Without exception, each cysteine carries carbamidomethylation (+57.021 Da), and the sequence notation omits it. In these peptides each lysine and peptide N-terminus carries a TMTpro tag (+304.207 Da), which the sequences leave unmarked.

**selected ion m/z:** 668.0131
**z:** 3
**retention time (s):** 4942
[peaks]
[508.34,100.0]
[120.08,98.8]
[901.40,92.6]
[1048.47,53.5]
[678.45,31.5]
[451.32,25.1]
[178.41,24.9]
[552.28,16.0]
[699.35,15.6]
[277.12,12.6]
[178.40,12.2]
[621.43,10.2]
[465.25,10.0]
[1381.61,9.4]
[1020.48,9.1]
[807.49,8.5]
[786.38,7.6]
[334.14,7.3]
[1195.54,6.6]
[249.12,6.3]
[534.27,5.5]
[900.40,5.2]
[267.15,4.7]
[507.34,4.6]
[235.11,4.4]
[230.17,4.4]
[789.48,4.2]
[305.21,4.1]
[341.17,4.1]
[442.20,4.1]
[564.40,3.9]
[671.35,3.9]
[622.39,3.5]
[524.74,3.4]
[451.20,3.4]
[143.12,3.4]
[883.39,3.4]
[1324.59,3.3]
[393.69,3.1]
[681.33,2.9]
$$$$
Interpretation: CSFSDFFEGIGK (confidence 99%)
Formula: C79[13C]14H138N16[15N]4O26S
Calculated mass: 2001.0163 Da
Explained intensity: 87%
Cleavages seen: 11 of 11
From protein: Transcription factor Gibbin (AHDC1, Q5TGY3)
Position in protein: 689-700
Explained peaks:
| m/z | ion |
|---|---|
| 451.32 | y(1) |
| 508.34 | y(2) |
| 621.43 | y(3) |
| 678.45 | y(4) |
| 807.49 | y(5) |
| 465.25 | b(1) |
| 552.28 | b(2) |
| 699.35 | b(3) |
| 786.38 | b(4) |
| 901.40 | b(5) |
| 1048.47 | b(6) |
| 1195.54 | b(7) |
| 1324.59 | b(8) |
| 1381.61 | b(9) |
| 789.48 | y(5)-H2O |
| 534.27 | b(2)-H2O |
| 681.33 | b(3)-H2O |
| 883.39 | b(5)-H2O |
| 671.35 | a(3) |
| 1020.48 | a(6) |
| 235.11 | internal-SF |
| 249.12 | internal-FE-CO |
| 277.12 | internal-FE |
| 334.14 | internal-FEG |
| 120.08 | imm(F) |
| 305.21 | intact tag |

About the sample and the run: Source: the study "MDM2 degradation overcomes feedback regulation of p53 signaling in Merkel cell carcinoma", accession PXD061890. The biological source of the sample is Homo sapiens. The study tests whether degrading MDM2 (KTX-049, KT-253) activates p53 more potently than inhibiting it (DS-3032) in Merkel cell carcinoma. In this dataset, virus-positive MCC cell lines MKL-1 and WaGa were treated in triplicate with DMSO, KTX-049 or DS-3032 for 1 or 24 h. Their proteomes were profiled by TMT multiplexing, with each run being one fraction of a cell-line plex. Proteolysis was carried out with trypsin. Fragment spectra were generated by HCD and measured on Orbitrap Fusion Lumos.